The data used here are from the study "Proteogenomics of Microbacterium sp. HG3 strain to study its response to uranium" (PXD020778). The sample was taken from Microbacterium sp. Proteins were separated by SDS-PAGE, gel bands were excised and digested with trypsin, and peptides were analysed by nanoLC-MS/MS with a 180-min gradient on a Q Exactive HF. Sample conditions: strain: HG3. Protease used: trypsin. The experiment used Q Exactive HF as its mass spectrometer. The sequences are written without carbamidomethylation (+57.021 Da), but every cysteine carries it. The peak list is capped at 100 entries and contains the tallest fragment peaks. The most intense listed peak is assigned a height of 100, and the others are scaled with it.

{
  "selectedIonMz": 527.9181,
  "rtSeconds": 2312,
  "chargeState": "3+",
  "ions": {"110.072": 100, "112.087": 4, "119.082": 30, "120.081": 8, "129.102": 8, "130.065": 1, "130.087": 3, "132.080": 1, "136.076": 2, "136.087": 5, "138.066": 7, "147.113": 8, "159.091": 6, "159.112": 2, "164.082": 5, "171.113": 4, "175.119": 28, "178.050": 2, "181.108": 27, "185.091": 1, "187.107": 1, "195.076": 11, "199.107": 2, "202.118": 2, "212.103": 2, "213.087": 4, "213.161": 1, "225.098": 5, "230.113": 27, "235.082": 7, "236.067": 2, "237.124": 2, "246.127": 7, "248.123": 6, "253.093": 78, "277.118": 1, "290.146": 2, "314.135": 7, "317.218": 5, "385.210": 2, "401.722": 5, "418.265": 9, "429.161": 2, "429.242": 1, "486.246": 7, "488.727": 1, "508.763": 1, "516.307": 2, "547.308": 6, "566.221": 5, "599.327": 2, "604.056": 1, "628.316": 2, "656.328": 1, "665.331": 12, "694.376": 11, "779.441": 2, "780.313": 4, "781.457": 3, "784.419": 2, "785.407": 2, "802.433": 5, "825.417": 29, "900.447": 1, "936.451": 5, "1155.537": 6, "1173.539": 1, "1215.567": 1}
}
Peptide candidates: {"HDPTDVDWLGRDR": 0.90}
PTMs: none
Precursor error: -0.4 ppm
Measured neutral mass: 1580.732 Da
Ion assignments:
175.119,y1
290.146,y2
802.433,y6
401.722,y6^2
508.763,y8^2
665.331,y11^2
253.093,b2
566.221,b5
780.313,b7
486.246,y4-NH3
599.327,y5-NH3
784.419,y6-H2O
785.407,y6-NH3
1215.567,y10-NH3
656.328,y11-H2O^2
235.082,b2-H2O
225.098,a2
171.113,internal-LG
185.091,internal-DP-CO
199.107,internal-PT
213.087,internal-DP
314.135,internal-DPT
429.161,internal-DPTD
110.072,immonium H
112.087,immonium R-NH3
159.091,immonium W